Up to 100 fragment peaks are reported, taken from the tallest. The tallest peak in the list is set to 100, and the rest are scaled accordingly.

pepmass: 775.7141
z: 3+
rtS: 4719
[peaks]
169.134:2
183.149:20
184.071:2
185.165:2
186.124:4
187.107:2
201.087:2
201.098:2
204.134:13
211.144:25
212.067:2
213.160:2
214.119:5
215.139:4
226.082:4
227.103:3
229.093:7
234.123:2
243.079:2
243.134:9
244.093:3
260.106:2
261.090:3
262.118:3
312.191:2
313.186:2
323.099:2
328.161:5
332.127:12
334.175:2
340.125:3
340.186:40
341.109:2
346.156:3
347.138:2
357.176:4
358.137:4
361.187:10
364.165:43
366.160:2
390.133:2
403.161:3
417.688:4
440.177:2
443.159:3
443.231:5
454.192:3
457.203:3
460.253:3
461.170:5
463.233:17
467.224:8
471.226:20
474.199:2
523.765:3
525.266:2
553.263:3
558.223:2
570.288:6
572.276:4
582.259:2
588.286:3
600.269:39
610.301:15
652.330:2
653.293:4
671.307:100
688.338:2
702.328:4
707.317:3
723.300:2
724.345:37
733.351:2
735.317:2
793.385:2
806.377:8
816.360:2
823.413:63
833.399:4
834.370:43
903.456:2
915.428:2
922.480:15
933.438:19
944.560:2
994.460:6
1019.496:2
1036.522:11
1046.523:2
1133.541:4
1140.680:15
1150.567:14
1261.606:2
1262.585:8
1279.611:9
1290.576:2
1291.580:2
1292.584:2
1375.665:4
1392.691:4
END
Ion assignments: y2 204.13 | y3 364.17 | y4 463.23 | y5 610.30 | y6 724.35 | y7 823.41 | y8 922.48 | y9 1036.52 | y10 1150.57 | y11 1279.61 | y12 1392.69 | b2 211.14 | b3 340.19 | b4 471.23 | b5 600.27 | b6 671.31 | b7 834.37 | b8 933.44 | b9 1046.52 | y2-18 186.12 | y2-17 187.11 | y3-18 346.16 | y3-17 347.14 | y6-17 707.32 | y9-17 1019.50 | y10-17 1133.54 | y11-18 1261.61 | y11-17 1262.59 | y12-17 1375.67 | y12-17^2+ 688.34 | b5-18 582.26 | b6-18 653.29 | b7-18 816.36 | b8-18 915.43 | a2 183.15 | a3 312.19 | a4 443.23 | a5 572.28 | a7 806.38 | internal-VL-28 185.17 | internal-AE 201.09 | internal-NN-28 201.10 | internal-VL 213.16 | internal-NV 214.12 | internal-LE-28 215.14 | internal-EN-18 226.08 | internal-NN 229.09 | internal-NF-28 234.12 | internal-EM-18 243.08 | internal-LE 243.13 | internal-EN 244.09 | internal-VC(cam) 260.11 | internal-EM 261.09 | internal-NF 262.12 | internal-NVV 313.19 | internal-NNV 328.16 | internal-AEM 332.13 | internal-AYV 334.18 | internal-ENN-18 340.13 | internal-LEN 357.18 | internal-ENN 358.14 | internal-VNF 361.19 | internal-EME 390.13 | internal-ENNV 457.20 | internal-VVNF 460.25 | internal-AEME 461.17
Leading candidate: (+26)-LAEMEAYVLENNVVNFVC(cam)GK (prob. 0.90)
Calculated monoisotopic mass: 2324.1181 Da
Precursor error: +1.0 ppm
Share of listed intensity explained: 87%
Cleavages seen: 17 of 19
Protein: Trigger factor (tig, Q0KBK5)
Position in protein: 410-429
Taxon: Cupriavidus necator

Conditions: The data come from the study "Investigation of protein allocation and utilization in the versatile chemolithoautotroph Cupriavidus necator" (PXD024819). The sample was prepared from Cupriavidus necator H16. Sample details: strain: H16 (DSM 428); genome: GCA_000009285.2; material: whole cells; setting: chemostat steady state; medium: minimal medium, ammonium limitation (fructose carbon source); dilution rate: 0.20 per hour. Digestion: trypsin. Data were collected with HCD fragmentation on Q Exactive HF.